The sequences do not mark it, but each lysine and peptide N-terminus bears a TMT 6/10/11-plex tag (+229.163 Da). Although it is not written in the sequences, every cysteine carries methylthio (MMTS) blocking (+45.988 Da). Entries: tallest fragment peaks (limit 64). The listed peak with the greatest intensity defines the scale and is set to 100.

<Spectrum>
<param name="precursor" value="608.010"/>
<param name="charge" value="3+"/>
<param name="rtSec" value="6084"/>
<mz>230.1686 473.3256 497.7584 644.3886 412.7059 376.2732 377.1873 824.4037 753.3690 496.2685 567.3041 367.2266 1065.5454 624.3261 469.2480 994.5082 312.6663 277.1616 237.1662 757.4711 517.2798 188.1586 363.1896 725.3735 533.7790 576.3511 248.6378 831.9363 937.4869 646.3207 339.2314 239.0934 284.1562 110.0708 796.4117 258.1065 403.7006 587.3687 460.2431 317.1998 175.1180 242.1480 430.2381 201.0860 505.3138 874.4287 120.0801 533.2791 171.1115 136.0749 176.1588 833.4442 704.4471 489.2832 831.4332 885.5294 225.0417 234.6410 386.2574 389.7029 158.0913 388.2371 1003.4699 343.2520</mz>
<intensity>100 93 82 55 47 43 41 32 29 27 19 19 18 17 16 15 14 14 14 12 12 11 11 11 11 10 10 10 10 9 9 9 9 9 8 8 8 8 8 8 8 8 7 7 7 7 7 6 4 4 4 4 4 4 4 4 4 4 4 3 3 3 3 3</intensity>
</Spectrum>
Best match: HEAGEALGAIGNPK
Confidence: very strong
Modifications: only the fixed ones
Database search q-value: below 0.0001
Observed mass: 1821.008 Da
Peaks accounted for: 230.17 [whole tag] | 473.33 [y2] | 497.76 [b8^2] | 644.39 [y4] | 412.71 [b6^2] | 376.27 [y1] | 377.19 [b5^2] | 824.40 [b6] | 753.37 [b5] | 496.27 [b2] | 567.30 [b3] | 367.23 [b1] | 1065.55 [b9] | 624.33 [b4] | 469.25 [b7^2] | 994.51 [b8] | 312.67 [b4^2] | 237.17 [y2^2] | 757.47 [y5] | 725.37 [a5] | 248.64 [b2^2] | 937.49 [b7] | 339.23 [a1] | 284.16 [b3^2] | 110.07 [immonium H] | 796.41 [a6] | 258.11 [internal EAG] | 403.70 [b6-18^2] | 587.37 [y3] | 460.24 [b7-18^2] | 242.15 [internal ALG] | 201.09 [internal EA] | 533.28 [b9^2] | 171.11 [internal LG] | 885.53 [y7]

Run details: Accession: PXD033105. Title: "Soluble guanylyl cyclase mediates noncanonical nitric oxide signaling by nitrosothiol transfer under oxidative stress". The study covers Mus musculus and Rattus norvegicus. The digesting enzyme was trypsin. Measurements were performed with Q Exactive HF as the instrument.